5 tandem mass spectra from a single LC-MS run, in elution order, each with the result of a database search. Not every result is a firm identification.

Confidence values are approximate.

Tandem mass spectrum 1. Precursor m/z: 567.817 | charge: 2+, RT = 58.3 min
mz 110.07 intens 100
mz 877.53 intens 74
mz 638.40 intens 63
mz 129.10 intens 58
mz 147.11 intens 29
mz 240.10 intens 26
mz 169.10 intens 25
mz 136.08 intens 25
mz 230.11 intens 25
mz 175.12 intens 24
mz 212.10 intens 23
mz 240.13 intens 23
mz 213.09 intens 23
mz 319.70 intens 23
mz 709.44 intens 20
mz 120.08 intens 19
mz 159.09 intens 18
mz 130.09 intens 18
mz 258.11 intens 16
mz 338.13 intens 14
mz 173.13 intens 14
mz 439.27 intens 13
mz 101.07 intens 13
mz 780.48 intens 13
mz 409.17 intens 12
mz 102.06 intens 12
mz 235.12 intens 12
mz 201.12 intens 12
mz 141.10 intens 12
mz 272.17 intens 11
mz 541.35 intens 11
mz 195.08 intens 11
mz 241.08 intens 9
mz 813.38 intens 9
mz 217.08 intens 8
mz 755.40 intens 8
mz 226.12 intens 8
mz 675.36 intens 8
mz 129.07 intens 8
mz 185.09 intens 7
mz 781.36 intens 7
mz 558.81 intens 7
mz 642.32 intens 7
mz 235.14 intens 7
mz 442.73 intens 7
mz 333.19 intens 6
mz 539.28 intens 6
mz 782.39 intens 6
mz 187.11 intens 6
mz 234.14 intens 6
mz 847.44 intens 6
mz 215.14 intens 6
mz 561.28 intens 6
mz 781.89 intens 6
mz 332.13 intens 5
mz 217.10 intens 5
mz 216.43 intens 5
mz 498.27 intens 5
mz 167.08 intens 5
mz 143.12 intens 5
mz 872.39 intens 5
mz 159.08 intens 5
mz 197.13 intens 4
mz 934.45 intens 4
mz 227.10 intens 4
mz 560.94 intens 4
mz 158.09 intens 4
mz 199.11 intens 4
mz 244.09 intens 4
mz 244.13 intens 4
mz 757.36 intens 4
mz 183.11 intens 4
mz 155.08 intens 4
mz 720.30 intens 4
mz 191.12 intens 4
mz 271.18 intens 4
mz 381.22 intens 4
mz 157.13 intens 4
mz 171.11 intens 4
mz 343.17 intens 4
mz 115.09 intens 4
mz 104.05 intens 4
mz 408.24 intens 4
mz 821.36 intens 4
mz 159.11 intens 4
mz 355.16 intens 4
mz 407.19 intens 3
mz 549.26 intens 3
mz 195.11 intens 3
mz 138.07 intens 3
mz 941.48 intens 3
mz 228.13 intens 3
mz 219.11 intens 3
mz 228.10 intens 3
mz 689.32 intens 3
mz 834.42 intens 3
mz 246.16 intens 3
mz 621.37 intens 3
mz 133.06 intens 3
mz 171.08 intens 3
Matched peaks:
101.07 a1
158.09 y1-NH3
175.12 y1
230.11 a2
240.10 b2-H2O
240.13 internal-PAA
241.08 b2-NH3
258.11 b2
271.18 y5²⁺
319.70 y6²⁺
338.13 b3-NH3
355.16 b3
409.17 b4-NH3
439.27 y9²⁺
541.35 y5
621.37 y6-NH3
638.40 y6
709.44 y7
780.48 y8
877.53 y9
Candidate peptides:
#1 QQ[Deamidated]PAAPPAVVR (confidence 95%)
Cleavages seen: 6 of 10
Source protein: Myelin-associated oligodendrocyte basic protein (MOBP, Q13875)
Residues the ladder does not order: Q1-Q2, P7-V10

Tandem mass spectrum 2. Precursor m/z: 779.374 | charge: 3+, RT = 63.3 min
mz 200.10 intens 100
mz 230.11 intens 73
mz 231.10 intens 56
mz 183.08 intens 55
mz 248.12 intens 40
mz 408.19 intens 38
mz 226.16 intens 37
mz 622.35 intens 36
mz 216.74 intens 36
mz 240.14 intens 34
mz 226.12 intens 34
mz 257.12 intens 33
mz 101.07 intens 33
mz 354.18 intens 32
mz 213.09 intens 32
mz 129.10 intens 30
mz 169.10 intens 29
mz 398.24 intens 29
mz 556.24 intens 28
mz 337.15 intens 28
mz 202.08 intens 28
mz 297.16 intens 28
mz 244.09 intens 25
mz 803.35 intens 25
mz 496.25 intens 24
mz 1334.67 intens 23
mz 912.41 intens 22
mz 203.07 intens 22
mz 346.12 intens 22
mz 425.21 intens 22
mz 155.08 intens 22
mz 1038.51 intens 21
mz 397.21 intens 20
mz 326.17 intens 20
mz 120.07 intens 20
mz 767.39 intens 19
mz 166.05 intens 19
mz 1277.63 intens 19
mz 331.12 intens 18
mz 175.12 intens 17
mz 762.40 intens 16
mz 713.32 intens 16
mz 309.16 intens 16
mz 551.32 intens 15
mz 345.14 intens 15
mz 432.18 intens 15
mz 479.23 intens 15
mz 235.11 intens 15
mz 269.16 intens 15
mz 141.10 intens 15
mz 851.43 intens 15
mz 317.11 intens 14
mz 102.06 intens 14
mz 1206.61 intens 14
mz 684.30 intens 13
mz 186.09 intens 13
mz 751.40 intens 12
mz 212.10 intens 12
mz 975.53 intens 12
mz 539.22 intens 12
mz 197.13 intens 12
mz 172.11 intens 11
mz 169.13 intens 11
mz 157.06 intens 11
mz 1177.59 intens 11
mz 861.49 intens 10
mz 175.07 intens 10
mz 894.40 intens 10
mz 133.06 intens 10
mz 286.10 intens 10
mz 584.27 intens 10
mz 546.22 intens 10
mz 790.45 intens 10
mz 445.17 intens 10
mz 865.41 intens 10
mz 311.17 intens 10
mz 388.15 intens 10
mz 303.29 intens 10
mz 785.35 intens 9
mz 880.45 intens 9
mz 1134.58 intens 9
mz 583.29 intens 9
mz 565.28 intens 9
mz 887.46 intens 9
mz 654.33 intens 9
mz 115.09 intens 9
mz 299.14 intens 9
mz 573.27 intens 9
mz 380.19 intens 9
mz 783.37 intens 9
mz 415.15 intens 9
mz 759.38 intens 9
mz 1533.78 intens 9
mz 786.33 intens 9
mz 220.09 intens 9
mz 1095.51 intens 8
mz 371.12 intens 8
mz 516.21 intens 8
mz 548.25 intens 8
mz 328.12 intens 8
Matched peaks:
101.07 imm Q
102.06 y1-H2O
120.07 y1
141.10 internal-PA-CO
155.08 internal-GP
169.10 internal-PA
169.13 internal-PV-CO
172.11 a2
175.07 internal-SD-CO
183.08 b2-NH3
186.09 internal-QG
197.13 internal-PV
200.10 b2
202.08 internal-NS
203.07 internal-SD
226.12 internal-GPA
226.16 internal-PK
230.11 y2-H2O
231.10 y2-NH3
240.14 internal-PAA
244.09 internal-DQ
248.12 y2
257.12 b3
297.16 internal-GPAA
311.17 internal-APAA
317.11 internal-NSD
326.17 internal-PVE
331.12 internal-SDQ
337.15 b4-NH3
345.14 y3-H2O
346.12 y3-NH3
354.18 b4
388.15 internal-ANSD
397.21 internal-PVEA
408.19 b5-NH3
425.21 b5
432.18 y4-H2O
445.17 internal-NSDQ
479.23 b6-NH3
496.25 b6
546.22 y5-H2O
551.32 internal-PKPVE
556.24 internal-PAANSD
565.28 b7-H2O
583.29 b7
622.35 internal-PKPVEA
654.33 b8
767.39 b16²⁺
783.37 b9
785.35 y8-H2O
786.33 y8-NH3
803.35 y8
851.43 b18²⁺
894.40 b10-H2O
912.41 b10
1533.78 b16
Candidate peptides:
#1 AQGPAASAEEPKPVEAPAANSDQT (confidence 99%)
Cleavages seen: 13 of 23
Source protein: Brain acid soluble protein 1 (BASP1, P80723)
Residues the ladder does not order: A1-Q2, P11-A16, P17-A18, A19-D22

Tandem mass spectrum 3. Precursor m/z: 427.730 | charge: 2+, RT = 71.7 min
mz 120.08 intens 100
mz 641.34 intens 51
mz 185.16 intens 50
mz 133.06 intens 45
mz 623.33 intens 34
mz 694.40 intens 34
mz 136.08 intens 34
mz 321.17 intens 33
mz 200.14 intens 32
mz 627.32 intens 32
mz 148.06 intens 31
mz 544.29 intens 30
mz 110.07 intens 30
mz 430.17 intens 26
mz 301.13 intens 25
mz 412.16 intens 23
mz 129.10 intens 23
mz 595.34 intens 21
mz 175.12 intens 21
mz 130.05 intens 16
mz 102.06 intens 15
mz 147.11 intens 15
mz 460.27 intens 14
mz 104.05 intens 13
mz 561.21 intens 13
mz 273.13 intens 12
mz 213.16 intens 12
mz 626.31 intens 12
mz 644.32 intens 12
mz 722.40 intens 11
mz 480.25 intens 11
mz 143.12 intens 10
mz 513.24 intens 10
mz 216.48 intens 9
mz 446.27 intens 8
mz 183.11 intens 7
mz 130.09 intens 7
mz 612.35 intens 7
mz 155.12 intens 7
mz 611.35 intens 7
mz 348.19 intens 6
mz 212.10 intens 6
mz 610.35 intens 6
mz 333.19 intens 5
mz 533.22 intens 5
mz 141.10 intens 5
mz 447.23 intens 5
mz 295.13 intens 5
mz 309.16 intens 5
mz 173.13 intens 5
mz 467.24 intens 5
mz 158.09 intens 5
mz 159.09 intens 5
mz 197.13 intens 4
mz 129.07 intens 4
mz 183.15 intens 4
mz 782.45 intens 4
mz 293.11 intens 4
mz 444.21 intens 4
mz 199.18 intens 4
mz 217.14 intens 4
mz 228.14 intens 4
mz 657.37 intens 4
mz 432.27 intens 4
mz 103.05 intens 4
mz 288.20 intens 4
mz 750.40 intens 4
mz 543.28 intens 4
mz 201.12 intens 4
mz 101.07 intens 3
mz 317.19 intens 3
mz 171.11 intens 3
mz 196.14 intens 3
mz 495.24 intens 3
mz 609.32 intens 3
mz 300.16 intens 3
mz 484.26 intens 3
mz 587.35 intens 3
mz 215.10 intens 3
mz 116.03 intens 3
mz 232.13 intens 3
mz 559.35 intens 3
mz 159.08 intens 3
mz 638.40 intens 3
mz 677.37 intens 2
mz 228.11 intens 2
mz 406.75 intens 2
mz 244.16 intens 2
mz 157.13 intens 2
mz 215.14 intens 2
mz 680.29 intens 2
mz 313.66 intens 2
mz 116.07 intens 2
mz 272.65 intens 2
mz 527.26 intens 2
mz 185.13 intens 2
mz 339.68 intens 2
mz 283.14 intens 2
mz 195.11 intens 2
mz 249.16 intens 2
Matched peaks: none
Candidate peptides: unassigned

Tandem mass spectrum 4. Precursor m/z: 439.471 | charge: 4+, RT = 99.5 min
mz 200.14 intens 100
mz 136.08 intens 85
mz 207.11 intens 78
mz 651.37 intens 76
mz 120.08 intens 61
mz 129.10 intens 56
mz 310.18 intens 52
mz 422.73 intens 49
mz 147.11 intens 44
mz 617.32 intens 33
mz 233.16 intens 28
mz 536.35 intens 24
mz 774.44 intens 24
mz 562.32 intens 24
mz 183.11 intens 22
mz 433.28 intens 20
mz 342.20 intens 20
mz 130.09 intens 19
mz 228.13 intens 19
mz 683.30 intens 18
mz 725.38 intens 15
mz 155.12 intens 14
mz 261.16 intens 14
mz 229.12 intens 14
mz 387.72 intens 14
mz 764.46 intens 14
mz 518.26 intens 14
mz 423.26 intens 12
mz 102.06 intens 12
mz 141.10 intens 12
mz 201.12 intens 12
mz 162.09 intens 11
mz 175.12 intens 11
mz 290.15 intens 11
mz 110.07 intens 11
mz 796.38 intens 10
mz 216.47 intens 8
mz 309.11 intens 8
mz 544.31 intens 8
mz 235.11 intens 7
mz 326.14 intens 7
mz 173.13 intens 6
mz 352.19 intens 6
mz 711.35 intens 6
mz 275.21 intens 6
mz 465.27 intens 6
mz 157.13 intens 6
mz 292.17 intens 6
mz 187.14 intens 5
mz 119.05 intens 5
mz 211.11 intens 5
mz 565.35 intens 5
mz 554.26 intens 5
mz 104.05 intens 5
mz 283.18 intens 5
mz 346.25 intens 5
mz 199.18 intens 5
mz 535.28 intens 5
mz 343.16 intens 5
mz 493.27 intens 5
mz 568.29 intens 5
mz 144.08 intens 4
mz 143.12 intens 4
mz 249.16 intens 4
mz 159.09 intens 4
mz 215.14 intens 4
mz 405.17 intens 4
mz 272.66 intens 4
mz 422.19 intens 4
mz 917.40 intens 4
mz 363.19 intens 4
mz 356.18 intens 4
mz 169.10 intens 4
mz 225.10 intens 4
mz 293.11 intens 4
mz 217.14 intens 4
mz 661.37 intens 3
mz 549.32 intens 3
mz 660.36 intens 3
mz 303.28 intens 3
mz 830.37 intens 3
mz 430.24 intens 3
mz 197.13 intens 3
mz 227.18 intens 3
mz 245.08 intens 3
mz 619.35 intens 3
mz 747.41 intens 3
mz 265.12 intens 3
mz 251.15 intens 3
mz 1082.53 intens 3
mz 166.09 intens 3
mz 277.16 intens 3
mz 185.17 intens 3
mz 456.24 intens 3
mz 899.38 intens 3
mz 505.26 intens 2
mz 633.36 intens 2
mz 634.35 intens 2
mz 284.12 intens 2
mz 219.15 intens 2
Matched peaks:
102.06 imm E
110.07 imm H
120.08 imm F
129.10 y1-H2O
130.09 y1-NH3
136.08 imm Y
147.11 y1
207.11 a2
217.14 y4²⁺
235.11 b2
272.66 y5-H2O²⁺
275.21 y2
326.14 internal-TSH
346.25 y3
363.19 y6²⁺
405.17 b4-H2O
433.28 y4
544.31 y5-H2O
562.32 y5
725.38 y6
899.38 b8-H2O
917.40 b8
1082.53 y9
Candidate peptides:
#1 SFTSHIDELYESAKK (confidence 99%)
Cleavages seen: 9 of 14
Source protein: Glutaminase kidney isoform, mitochondrial (GLS, O94925)
Residues the ladder does not order: S1-F2, T3-I6, D7-E8

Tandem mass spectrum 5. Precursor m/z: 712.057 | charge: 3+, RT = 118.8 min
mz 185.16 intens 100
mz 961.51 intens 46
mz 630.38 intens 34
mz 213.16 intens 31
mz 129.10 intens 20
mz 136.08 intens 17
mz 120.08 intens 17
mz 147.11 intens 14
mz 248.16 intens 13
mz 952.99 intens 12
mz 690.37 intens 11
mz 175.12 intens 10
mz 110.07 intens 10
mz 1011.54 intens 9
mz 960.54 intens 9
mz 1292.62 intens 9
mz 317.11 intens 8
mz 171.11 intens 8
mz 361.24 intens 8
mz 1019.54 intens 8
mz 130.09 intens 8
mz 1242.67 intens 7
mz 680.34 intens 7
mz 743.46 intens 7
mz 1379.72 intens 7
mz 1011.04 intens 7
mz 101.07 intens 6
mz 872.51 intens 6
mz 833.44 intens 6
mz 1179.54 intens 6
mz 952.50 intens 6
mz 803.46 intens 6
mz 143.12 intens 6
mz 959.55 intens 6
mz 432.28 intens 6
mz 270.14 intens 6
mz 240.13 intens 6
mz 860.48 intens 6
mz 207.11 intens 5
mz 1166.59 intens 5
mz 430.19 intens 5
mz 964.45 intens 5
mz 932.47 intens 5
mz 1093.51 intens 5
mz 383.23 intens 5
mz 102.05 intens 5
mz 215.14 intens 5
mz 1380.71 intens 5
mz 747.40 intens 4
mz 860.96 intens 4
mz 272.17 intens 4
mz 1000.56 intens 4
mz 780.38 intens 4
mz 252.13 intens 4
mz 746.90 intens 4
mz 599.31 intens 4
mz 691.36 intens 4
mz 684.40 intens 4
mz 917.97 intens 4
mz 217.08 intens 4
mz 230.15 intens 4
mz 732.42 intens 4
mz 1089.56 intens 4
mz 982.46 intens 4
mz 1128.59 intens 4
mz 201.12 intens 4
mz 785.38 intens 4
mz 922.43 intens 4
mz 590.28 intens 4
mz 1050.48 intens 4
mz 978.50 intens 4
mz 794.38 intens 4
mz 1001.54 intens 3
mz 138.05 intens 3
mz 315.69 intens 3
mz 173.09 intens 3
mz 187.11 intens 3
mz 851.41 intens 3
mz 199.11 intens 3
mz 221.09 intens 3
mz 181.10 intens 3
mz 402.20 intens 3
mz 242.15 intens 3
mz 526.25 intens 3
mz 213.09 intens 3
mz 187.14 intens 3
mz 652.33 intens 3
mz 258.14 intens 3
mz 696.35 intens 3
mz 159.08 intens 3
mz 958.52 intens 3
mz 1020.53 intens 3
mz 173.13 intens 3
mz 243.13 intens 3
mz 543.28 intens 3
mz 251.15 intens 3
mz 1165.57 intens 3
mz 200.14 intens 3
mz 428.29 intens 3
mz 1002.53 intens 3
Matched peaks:
101.07 imm Q
102.05 imm E
110.07 imm H
129.10 y1-H2O
130.09 y1-NH3
147.11 y1
171.11 internal-PT-CO
173.09 internal-TA
181.10 internal-PT-H2O
185.16 a2
187.11 internal-VS
187.14 internal-LT-CO
199.11 internal-PT
213.16 b2
215.14 internal-LT
230.15 y2-H2O
243.13 internal-EL
248.16 y2
251.15 internal-LH
252.13 internal-PTA-H2O
270.14 internal-PTA
315.69 y6²⁺
317.11 internal-SNN[Deamidated]
361.24 y3
383.23 internal-LPTA
430.19 internal-SNN[Deamidated]I
432.28 y4
630.38 y6
690.37 y12²⁺
696.35 b12²⁺
743.46 y7
746.90 y13²⁺
747.40 y13²⁺ 13C
803.46 y14²⁺
860.96 y15²⁺
872.51 y8
917.97 y16²⁺
952.50 y17-H2O²⁺
952.99 y17-NH3²⁺
961.51 y17²⁺
1000.56 y9
1002.53 y18-NH3²⁺
1011.04 y18²⁺
1011.54 y18²⁺ 13C
1242.67 y11
1379.72 y12
Candidate peptides:
#1 LVSNN[Deamidated]ILHNQQELPTALTK (confidence 50%)
#2 LVSN[Deamidated]NILHNQQELPTALTK (confidence 45%)
Source protein: Reticulon-4 (RTN4, Q9NQC3)

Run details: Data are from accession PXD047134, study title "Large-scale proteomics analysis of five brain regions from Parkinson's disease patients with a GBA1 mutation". Sampled organism(s): Homo sapiens. Conditions of this sample: material: brain tissue; clinical group: idiopathic Parkinson's disease. The peptides result from digestion with trypsin. Instrument: Q Exactive HF; fragmentation: HCD.